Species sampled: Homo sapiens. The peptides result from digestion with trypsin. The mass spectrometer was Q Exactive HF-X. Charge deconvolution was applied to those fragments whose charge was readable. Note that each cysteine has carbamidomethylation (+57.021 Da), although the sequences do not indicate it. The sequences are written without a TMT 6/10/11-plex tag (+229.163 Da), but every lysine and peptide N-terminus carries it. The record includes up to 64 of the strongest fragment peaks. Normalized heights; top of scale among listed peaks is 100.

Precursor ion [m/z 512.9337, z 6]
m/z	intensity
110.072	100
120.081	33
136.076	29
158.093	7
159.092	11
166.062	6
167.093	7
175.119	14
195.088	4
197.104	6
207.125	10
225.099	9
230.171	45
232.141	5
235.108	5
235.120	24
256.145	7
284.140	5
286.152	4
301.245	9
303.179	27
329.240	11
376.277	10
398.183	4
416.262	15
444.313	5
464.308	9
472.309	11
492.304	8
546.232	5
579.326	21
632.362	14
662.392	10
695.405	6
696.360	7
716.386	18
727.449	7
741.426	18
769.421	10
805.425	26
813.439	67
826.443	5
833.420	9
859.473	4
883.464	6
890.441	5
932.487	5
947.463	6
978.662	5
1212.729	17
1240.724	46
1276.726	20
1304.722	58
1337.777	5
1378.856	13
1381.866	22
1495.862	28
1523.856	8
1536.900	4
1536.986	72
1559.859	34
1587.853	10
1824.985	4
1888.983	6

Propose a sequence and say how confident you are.
VYM[Oxidation]GHGGKPWVSDFSHPHYLAGR
Chance of being right: 0.99

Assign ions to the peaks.
  110.072 immonium H
  120.081 immonium F
  136.076 immonium Y
  158.093 y1-NH3
  159.092 immonium W
  167.093 int. GH-CO
  175.119 y1
  195.088 int. GH
  197.104 int. SH-CO
  207.125 int. HP-CO
  225.099 int. SH
  230.171 intact tag
  232.141 y2
  235.108 int. FS
  235.120 int. HP
  256.145 int. PW-CO
  284.140 int. PW
  286.152 y3-NH3
  301.245 a1
  303.179 y3
  329.240 b1
  398.183 int. PHY
  416.262 y4
  464.308 a2
  472.309 int. GGK
  492.304 b2
  579.326 y5
  632.362 b4-CH4SO
  696.360 b4
  716.386 y6
  769.421 b5-CH4SO
  805.425 a5
  813.439 y7
  826.443 b6-CH4SO
  833.420 b5
  883.464 b7-CH4SO
  890.441 b6
  947.463 b7
  1240.724 b8-CH4SO
  1276.726 a8
  1304.722 b8
  1337.777 b9-CH4SO
  1523.856 b10-CH4SO
  1559.859 a10
  1587.853 b10
  1824.985 b13-CH4SO
  1888.983 b13

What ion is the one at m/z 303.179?
It is y3 at m/z 303.179: the last 3 residues (AGR), charge 1+.

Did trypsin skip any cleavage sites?
No, none.

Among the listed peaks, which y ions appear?
y1, y2, y3, y4, y5, y6 and y7.